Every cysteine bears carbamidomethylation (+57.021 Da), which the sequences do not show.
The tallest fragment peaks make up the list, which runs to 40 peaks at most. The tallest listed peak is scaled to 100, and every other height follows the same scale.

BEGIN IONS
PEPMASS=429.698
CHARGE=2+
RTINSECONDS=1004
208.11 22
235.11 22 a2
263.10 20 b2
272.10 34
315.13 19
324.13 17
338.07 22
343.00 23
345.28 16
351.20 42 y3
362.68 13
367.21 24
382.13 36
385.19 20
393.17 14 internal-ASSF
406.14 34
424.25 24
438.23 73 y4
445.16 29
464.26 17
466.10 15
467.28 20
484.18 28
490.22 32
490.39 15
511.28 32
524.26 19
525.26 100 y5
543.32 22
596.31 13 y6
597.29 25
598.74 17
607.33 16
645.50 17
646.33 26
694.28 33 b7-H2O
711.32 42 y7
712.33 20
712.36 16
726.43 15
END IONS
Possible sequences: {"FDASSFGK": "99%"}
Elemental formula: C39H55N9O13
Order not shown by the fragments: F6-K8

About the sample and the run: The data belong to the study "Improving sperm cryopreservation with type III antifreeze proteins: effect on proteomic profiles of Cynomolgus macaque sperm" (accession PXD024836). Sample conditions: organism: Macaca fascicularis; material: sperm. The peptides result from digestion with trypsin. The mass spectrometer used for acquisition was timsTOF Pro.